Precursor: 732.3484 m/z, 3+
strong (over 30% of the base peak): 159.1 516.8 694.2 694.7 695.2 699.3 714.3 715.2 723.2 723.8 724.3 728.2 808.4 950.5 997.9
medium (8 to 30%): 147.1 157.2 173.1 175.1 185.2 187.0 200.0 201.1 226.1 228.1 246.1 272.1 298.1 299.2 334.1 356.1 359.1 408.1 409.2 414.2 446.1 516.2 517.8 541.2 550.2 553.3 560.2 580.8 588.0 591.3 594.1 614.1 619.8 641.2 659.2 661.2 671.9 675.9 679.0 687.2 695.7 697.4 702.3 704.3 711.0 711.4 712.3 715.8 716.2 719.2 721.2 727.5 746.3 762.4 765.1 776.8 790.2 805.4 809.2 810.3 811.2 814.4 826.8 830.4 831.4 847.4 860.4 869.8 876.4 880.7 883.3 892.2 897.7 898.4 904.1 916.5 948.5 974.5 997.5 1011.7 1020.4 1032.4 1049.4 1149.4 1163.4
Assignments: 175.1 -> y(1)+ +R; 560.2 -> y(5)+; 659.2 -> y(6)+ +V; 1032.4 -> y(9)+ +PM(ox)E; 516.8 -> y(9)++; 694.7 -> y(12)++ +PEE; 272.1 -> b(3)+ +VGD; 594.1 -> b(6)+ +PPQ; 808.4 -> b(8)+ +TL; 1163.4 -> b(11)+ +PEE; 704.3 -> b(13)++ +PM(ox); 414.2 -> y(4)-H2O+; 809.2 -> b(8)+ isotope
ID: VGDPPQTLPEEPM(ox)EVQGAER
Assignment confidence: 90%
Modifications: oxidation on M13
Chemical formula: C92H147N25O35S
Precursor error: +1.0 ppm
Share of listed intensity explained: 15%
Bond coverage: 8 of 19
Protein: Large proline-rich protein BAG6 (Bag6, Q9Z1R2)
Protein's organism: Mus musculus
Measured neutral mass: 2194.023 Da

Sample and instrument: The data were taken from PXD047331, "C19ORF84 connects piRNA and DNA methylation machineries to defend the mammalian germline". The specimen is from Mus musculus. The protease used was trypsin. The fragmentation method was HCD, and the measurements were made on Orbitrap Fusion Lumos. Fragment m/z values are accurate only to about 0.5.